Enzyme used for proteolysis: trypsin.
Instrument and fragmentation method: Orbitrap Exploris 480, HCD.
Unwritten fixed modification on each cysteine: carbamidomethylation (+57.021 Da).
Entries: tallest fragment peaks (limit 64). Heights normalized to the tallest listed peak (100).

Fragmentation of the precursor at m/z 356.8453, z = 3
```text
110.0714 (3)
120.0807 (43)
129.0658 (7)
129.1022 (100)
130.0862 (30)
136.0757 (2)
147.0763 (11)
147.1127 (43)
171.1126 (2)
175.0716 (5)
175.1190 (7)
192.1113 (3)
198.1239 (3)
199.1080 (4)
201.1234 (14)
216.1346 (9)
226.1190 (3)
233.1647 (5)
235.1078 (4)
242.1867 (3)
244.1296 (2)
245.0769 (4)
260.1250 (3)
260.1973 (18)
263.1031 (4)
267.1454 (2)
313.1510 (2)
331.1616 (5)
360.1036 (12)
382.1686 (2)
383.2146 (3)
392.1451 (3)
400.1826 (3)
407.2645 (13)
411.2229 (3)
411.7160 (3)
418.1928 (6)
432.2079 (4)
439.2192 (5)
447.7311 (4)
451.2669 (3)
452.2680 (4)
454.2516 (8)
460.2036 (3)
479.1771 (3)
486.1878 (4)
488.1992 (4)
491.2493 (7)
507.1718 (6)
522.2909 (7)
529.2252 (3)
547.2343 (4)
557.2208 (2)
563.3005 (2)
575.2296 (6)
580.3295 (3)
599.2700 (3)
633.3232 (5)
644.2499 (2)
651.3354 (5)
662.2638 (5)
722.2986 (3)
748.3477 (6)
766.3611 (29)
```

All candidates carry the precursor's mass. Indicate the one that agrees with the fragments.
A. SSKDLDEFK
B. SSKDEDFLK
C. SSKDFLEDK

Candidate B. Matched b and y ion counts: 7 for A, 12 for B and 7 for C.

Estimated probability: 99%
Fragment matches: 120.0807 immonium F | 129.1022 y1-H2O | 130.0862 y1-NH3 | 147.0763 a2 | 147.1127 y1 | 175.0716 b2 | 198.1239 int SK-H2O | 216.1346 int SK | 235.1078 int DF-CO | 242.1867 y2-H2O | 244.1296 int KD | 245.0769 int DE | 260.1973 y2 | 263.1031 int DF | 313.1510 int SKD-H2O | 331.1616 int SKD | 360.1036 int DED | 392.1451 int EDF | 400.1826 b4-H2O | 407.2645 y3 | 418.1928 b4 | 439.2192 y7-NH3^2+ | 447.7311 y7^2+ | 460.2036 int SKDE | 488.1992 int KDED | 491.2493 y8^2+ | 507.1718 int DEDF | 522.2909 y4 | 529.2252 b5-H2O | 547.2343 b5 | 633.3232 y5-H2O | 644.2499 b6-H2O | 651.3354 y5 | 662.2638 b6 | 748.3477 y6-H2O | 766.3611 y6